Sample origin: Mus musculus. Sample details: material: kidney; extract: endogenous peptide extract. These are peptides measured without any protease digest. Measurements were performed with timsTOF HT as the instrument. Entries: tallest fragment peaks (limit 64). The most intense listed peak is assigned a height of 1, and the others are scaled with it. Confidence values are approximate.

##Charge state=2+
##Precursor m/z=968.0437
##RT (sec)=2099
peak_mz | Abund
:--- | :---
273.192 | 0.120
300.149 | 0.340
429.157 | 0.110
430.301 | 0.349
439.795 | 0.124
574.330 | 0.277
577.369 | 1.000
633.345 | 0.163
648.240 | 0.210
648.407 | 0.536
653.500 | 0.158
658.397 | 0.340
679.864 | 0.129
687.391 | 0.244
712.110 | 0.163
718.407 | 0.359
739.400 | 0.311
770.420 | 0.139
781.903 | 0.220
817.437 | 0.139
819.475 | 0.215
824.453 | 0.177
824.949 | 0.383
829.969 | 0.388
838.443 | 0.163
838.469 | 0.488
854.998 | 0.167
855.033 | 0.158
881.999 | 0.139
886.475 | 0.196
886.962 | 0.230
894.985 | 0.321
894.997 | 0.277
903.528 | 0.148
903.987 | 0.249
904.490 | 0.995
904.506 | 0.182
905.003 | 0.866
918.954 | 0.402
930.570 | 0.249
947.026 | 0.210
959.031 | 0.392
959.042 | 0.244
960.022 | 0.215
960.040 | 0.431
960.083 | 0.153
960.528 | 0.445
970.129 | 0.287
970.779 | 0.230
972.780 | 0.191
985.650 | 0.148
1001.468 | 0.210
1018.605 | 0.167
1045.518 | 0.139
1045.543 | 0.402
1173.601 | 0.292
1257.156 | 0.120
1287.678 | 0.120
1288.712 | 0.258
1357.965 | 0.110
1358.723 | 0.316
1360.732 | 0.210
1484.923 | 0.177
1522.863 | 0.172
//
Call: [Acetyl]-SVALSNRFQGGKAFGLLK, probability 99%
Modifications: acetylation on the N-terminus | Formula: C88H143N25O24 | Theoretical neutral mass: 1934.0738 Da | Error: -0.5 ppm | Share of listed intensity explained: 30% | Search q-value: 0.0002 | Protein match: Allograft inflammatory factor 1-like (Aif1l, Q9EQX4) | Location: 2-19 | Neutral mass: 1934.073 Da | Residues whose order the peaks leave open: V2-A3, N6-R7, G10-K12
Annotated peaks:
300.15: b3
430.30: y4
577.37: y5
648.41: y6
679.86: b13^2+
718.41: y13^2+
770.42: b7
781.90: b15^2+
838.44: b16^2+
886.48: b17-NH3^2+
895.00: b17^2+
903.53: y17^2+
959.04: precursor-H2O^2+
1018.61: y10
1045.54: b9
1287.68: b12
1358.72: b13
1522.86: y14